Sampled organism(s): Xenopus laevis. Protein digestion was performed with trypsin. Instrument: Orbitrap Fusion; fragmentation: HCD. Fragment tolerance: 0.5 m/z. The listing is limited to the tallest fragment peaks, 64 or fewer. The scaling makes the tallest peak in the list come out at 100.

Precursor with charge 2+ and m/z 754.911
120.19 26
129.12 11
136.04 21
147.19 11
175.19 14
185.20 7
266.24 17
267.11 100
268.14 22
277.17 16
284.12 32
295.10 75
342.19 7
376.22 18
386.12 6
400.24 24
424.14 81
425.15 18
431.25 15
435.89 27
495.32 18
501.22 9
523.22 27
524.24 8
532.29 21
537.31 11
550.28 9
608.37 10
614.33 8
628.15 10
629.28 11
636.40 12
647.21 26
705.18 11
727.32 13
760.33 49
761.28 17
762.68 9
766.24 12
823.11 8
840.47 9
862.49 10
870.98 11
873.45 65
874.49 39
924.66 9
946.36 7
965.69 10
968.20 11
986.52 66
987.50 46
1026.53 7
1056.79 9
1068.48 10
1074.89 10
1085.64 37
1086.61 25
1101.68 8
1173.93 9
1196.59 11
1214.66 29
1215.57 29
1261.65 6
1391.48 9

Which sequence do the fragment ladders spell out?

With a charge of 2+, the precursor at m/z 754.911 amounts to 1507.807 Da as a neutral molecule.

For the y series, read from the C-terminus and start from water plus a proton (19.018):
y1 147.19: +128.17 = K/Q
y2 284.12: +136.93 = H
y3 431.25: +147.13 = F
y4 532.29: +101.04 = T
y5 647.21: +114.92 = D
y6 760.33: +113.12 = L/I
y7 873.45: +113.12 = L/I
y8 986.52: +113.07 = L/I
y9 1085.64: +99.12 = V
y10 1214.66: +129.02 = E
Subtracting the last y ion from MH+: 294.15 = possibly F + F, or F + M(+15.99), or M + Y, or M(+15.99) + M(+15.99)

b ions in order from the N-terminus, measured from a proton (1.007):
b2 295.10: +294.09 = possibly F + F, or F + M(+15.99), or M + Y, or M(+15.99) + M(+15.99)
b3 424.14: +129.04 = E
b4 523.22: +99.08 = V
b5 636.40: +113.18 = L/I
b7 862.49: +226.09 = possibly E + P, or L/I + L/I

Combined: [294.09]EVLLLDTFH(K/Q). These steps give only the mass of each gap. Leu and Ile weigh the same, so both are written L.

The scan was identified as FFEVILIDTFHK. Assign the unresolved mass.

294.09 = FF (calculated 294.137)
Calculated mass 1507.808 Da; observed 1507.807 Da.

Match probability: 99%
Marked peaks: 129.12 = y1-H2O, 147.19 = y1, 267.11 = a2, 277.17 = b2-H2O, 284.12 = y2, 295.10 = b2, 424.14 = b3, 425.15 = b3 isotope, 431.25 = y3, 495.32 = a4, 523.22 = b4, 524.24 = b4 isotope, 532.29 = y4, 629.28 = y5-H2O, 636.40 = b5, 647.21 = y5, 760.33 = y6, 761.28 = y6 isotope, 862.49 = b7, 873.45 = y7, 874.49 = y7 isotope, 986.52 = y8, 987.50 = y8 isotope, 1085.64 = y9, 1086.61 = y9 isotope, 1196.59 = y10-H2O, 1214.66 = y10